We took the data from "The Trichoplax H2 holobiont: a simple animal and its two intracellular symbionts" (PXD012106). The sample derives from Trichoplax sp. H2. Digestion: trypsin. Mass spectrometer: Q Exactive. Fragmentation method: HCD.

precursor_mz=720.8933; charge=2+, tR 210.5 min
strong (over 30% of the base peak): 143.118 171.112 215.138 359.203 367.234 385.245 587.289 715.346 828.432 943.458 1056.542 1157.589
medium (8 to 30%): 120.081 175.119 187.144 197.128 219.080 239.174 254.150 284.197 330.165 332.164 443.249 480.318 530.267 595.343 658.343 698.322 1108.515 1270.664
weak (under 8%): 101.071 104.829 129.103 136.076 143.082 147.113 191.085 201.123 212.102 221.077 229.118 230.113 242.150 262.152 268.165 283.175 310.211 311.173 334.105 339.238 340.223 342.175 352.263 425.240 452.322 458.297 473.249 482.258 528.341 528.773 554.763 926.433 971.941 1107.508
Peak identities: 943.458: y9; 587.289: y6; 143.118: a2; 715.346: y7; 367.234: b4-H2O; 1056.542: y10; 171.112: b2; 1157.589: y11; 359.203: y3; 828.432: y8; 385.245: b4; 215.138: int LT; 284.197: b3; 187.144: int LT-CO; 480.318: b5-H2O; 530.267: y5; 175.119: y1; 330.165: int TID; 197.128: int LT-H2O; 443.249: int LTID; 595.343: b6-H2O; 698.322: y7-NH3; 1270.664: y12; 229.118: int ID; 473.249: y4; 262.152: y2; 201.123: int ID-CO; 242.150: int LQ; 101.071: immonium Q; 528.773: y10++; 342.175: y3-NH3; 926.433: y9-NH3; 212.102: int NP
Ranked matches:
1. GILTIDLQGGNPSR (0.99)
Formula: C61H105N19O21
Calculated monoisotopic mass: 1439.7732 Da
Bond coverage: 12 of 13
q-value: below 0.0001
Protein match: Pre-mRNA-processing factor 19 (TRIADDRAFT_64168, B3S516)
Residues whose order the peaks leave open: G1-I2